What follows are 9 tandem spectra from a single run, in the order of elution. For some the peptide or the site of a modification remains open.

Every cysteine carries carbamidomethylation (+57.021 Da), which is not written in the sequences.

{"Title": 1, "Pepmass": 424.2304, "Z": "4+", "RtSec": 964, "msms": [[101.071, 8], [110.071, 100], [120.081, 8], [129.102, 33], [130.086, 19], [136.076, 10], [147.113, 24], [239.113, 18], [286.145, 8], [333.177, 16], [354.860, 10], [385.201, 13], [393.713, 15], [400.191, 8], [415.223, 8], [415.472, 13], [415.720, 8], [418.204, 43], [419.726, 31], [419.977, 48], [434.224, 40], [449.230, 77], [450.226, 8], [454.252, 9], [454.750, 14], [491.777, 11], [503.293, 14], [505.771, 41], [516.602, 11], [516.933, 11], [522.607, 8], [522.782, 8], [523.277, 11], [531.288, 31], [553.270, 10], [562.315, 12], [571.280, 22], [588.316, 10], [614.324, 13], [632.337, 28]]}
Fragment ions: 101.07 imm. Q, 110.07 imm. H, 129.10 y1-H2O, 130.09 y1-NH3, 147.11 y1, 286.15 y5^2+, 333.18 y3, 419.73 parent-NH3^4+, 419.98 parent-NH3^4+ iso1, 434.22 y4, 454.25 b11^3+, 553.27 y5-H2O, 571.28 y5
Rank 1: SQLQMHKRIHTGEK isolated at M+1
ID confidence: 0.75
Alternatives: none of these (0.25)
Precursor neutral mass: 1692.892 Da (M+1 peak)

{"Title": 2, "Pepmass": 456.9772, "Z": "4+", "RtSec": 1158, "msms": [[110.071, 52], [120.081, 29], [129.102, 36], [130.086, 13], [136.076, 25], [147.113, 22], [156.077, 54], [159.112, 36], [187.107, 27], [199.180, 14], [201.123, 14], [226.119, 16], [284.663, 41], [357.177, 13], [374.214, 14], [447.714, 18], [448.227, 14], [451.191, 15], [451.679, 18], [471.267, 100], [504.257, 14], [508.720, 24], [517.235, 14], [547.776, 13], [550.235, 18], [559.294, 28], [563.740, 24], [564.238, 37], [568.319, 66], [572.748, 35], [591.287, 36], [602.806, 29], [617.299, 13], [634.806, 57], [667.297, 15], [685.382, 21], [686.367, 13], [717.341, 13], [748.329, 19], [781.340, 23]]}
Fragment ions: 110.07 imm. H, 226.12 int(PQ), 284.66 y5^2+, 374.21 y3, 451.19 b7-H2O^2+, 451.68 b7-NH3^2+, 471.27 y4, 504.26 y13^3+, 508.72 b8^2+, 563.74 b9-H2O^2+, 564.24 b9-NH3^2+, 568.32 y5, 572.75 b9^2+, 667.30 b5, 717.34 b12-H2O^2+
Rank 1: QWHSQHDPQLPPAQR
ID confidence: 0.99
PTMs: none
Formula: C80H117N27O23
Precursor error: -1.0 ppm
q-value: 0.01
Precursor neutral mass: 1823.880 Da

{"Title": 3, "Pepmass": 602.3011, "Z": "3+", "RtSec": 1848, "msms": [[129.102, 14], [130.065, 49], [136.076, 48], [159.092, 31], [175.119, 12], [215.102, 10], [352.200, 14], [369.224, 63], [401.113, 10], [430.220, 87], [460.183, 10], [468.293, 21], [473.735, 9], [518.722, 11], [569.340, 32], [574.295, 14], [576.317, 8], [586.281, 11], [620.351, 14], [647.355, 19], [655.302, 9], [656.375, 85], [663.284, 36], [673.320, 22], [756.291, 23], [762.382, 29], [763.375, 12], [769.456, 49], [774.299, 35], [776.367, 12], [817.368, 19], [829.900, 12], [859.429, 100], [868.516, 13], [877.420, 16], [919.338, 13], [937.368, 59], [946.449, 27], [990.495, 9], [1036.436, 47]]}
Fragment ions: 136.08 imm. Y, 175.12 y1, 352.20 y3-NH3, 369.22 y3, 460.18 b8-H2O^2+, 468.29 y4, 518.72 b9^2+, 569.34 y5, 656.38 y6, 756.29 b7-H2O, 769.46 y7, 774.30 b7, 937.37 b8, 1036.44 b9
Rank 1: HAYGEDTYVISTVPPR
ID confidence: 0.99
PTMs: none
Formula: C81H121N21O26
Precursor error: +1.3 ppm
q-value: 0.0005
Precursor neutral mass: 1803.881 Da
Probable co-eluting peptide: KQEAESWSPDACLGVK/3 at m/z 602.29, with 576.32 y5, 586.28 b5, 647.36 y6, 673.32 b6, 762.38 y7, 859.43 y8

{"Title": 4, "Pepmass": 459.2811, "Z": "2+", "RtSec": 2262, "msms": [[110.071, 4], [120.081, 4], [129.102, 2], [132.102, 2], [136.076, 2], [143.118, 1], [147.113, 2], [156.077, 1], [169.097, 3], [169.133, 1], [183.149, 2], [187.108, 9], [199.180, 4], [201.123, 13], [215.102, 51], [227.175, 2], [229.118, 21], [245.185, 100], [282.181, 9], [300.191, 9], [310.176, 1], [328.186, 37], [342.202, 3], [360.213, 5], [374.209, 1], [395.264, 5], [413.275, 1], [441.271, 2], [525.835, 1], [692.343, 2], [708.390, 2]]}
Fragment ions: none made
Rank 1: unassigned
Precursor neutral mass: 916.548 Da

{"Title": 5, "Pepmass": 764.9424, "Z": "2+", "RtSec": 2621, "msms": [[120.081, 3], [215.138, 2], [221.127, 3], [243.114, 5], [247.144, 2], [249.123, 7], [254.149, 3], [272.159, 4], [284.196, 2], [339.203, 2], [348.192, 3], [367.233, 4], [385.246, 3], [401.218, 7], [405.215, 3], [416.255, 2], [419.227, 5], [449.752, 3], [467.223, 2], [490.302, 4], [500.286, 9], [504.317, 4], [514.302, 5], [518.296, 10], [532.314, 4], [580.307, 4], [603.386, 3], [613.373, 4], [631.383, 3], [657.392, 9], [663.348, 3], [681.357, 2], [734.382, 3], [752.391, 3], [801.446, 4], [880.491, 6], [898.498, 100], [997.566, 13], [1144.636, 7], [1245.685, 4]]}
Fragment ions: 120.08 imm. F, 215.14 int(IT), 221.13 int(TF-CO), 247.14 int(FV), 249.12 int(TF), 254.15 int(VPG), 272.16 int(GIT), 284.20 b3, 339.20 int(PQL), 348.19 int(TFV), 367.23 b4-H2O, 385.25 b4, 401.22 int(FVPG), 419.23 int(GITF), 449.75 y9^2+, 467.22 int(PGSPQ), 504.32 a5, 514.30 b5-H2O, 532.31 b5, 580.31 int(PGSPQL), 603.39 a6, 613.37 b6-H2O, 631.38 b6, 657.39 y6, 801.45 y8, 880.49 y9-H2O, 898.50 y9, 997.57 y10, 1144.64 y11, 1245.69 y12
Rank 1: LGITFVPGSPQLTAK
ID confidence: 0.90
PTMs: none
Formula: C71H117N17O20
Precursor error: +2.7 ppm
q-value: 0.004
Precursor neutral mass: 1527.870 Da

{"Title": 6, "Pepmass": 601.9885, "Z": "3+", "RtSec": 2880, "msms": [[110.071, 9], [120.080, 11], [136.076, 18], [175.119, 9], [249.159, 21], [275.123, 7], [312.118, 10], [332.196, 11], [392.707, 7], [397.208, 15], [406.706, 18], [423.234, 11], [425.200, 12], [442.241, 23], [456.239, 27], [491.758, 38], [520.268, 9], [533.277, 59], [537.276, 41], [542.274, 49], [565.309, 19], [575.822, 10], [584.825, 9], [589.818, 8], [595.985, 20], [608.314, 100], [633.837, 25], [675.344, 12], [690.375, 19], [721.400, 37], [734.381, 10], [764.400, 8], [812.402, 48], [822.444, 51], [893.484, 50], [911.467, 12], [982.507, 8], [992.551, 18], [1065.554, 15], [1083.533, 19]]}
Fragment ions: 110.07 imm. H, 120.08 imm. F, 175.12 y1, 275.12 int(HH), 312.12 b3, 397.21 a4, 406.71 b7^2+, 423.23 y3, 425.20 b4, 456.24 b8^2+, 491.76 b9^2+, 533.28 b10-H2O^2+, 537.28 y4, 565.31 y10^2+, 589.82 b11-H2O^2+, 595.99 parent-H2O^3+, 608.31 y5, 633.84 y11^2+, 675.34 b6, 690.38 y12^2+, 721.40 y6, 812.40 b7, 822.44 y7, 893.48 y8, 911.47 b8, 982.51 b9, 992.55 y9, 1065.55 b10-H2O
Rank 1: [Gln->pyro-Glu]-QEALLHHVATIANTFR
ID confidence: 0.99
PTMs: cyclisation to pyroglutamate on the N-terminus
Formula: C81H126N24O23
Precursor error: +0.5 ppm
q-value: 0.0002
Precursor neutral mass: 1802.944 Da

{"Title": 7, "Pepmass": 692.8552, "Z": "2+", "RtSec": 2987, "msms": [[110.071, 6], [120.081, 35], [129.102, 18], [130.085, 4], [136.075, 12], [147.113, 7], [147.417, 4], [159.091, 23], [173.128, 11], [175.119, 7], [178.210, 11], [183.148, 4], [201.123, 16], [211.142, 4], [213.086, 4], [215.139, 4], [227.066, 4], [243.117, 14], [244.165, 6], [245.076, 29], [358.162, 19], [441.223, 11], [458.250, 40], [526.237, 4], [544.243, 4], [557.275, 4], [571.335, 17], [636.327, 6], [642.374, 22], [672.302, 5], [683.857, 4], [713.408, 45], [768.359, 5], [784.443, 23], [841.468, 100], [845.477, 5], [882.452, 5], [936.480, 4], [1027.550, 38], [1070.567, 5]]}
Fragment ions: 159.09 imm. W, 175.12 y1, 183.15 int(LP-CO), 211.14 int(LP), 227.07 b2-H2O, 245.08 b2, 358.16 b3, 441.22 y3-NH3, 458.25 y3, 526.24 b4-H2O, 544.24 b4, 571.34 y4, 642.37 y5, 672.30 b6, 683.86 parent-H2O^2+, 713.41 y6, 784.44 y7, 841.47 y8, 1027.55 y9
Rank 1: EDLWGAAALPWR
ID confidence: 0.99
PTMs: none
Formula: C65H93N17O17
Precursor error: +1.7 ppm
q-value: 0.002
Precursor neutral mass: 1383.696 Da

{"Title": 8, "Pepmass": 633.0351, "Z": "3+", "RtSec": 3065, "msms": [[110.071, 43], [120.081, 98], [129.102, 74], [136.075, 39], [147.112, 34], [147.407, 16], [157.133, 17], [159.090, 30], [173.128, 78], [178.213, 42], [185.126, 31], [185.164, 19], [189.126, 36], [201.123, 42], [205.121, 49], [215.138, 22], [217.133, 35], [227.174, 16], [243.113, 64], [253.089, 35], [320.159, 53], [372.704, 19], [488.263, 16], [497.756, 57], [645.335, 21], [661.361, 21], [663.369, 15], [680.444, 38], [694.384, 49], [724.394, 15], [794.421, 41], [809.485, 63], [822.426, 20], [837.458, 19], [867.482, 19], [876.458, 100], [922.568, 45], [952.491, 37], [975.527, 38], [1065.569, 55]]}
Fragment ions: 110.07 imm. H, 129.10 y1-H2O, 136.08 imm. Y, 147.11 y1, 217.13 b3^2+, 372.70 b6-H2O^2+, 488.26 b8^2+, 661.36 b5, 680.44 y6, 694.38 b12^2+, 724.39 y13-NH3^2+, 809.49 y7, 867.48 b15-NH3^2+, 876.46 b7, 922.57 y8, 975.53 b8
Rank 1: RIYDITNVLEGIHLIK
ID confidence: 0.99
PTMs: none
Formula: C87H145N23O24
Precursor error: +0.1 ppm
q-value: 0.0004
Precursor neutral mass: 1896.083 Da

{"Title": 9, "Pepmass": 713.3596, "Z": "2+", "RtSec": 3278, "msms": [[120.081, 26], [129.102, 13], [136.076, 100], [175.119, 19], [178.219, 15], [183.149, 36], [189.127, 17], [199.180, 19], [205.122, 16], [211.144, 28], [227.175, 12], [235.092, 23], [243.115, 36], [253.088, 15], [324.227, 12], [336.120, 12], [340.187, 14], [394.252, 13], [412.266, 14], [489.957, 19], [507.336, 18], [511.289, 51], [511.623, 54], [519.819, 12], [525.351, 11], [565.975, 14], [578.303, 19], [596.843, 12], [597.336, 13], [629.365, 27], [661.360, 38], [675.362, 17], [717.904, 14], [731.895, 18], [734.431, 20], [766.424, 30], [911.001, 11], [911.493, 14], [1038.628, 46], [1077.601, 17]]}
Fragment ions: none made
Rank 1: unassigned
Precursor neutral mass: 1424.705 Da

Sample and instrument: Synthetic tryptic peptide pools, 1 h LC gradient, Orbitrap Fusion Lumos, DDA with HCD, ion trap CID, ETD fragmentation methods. Sample conditions: run type: standard; material: synthetic tryptic peptide pool. How were the ions fragmented? By HCD. No biological sample was used; the peptides were synthesised.